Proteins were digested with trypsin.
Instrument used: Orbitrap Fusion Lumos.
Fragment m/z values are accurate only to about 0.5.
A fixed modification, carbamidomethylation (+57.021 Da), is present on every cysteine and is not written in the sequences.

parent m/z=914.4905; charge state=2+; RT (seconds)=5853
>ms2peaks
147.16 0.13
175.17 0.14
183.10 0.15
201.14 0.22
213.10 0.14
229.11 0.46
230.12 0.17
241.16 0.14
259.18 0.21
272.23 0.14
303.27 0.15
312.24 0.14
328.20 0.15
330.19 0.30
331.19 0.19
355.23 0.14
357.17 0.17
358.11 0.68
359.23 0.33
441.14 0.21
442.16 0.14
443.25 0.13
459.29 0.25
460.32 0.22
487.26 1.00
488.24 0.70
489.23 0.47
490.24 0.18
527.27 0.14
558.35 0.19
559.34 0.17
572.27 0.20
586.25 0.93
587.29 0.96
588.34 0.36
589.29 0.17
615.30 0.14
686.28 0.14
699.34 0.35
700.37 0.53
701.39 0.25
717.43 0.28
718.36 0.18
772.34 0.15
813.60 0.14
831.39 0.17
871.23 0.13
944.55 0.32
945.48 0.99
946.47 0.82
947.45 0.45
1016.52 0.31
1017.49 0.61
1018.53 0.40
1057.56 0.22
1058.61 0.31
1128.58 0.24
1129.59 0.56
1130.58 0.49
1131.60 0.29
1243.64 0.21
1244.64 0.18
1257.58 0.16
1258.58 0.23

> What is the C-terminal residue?
Lysine, K.

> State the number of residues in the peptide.
Its length is 17 residues.

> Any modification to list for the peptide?
Yes; cyclisation to pyroglutamate on the N-terminus.

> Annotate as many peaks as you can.
  147.16 y1
  331.19 y3
  589.29 y5
  945.48 y9
  1016.52 y10
  1129.59 y11
  259.18 b2
  358.11 b3
  487.26 b4
  586.25 b5
  699.34 b6
  572.27 y5-NH3
  831.39 y8-NH3
  241.16 b2-H2O
  330.19 a3
  459.29 a4
  558.35 a5
  1130.58 y11 isotope

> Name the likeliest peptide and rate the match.
[-17.0265]-QFVEVIIAPSATEEALK
Confidence: 99%
Lower-ranked matches: none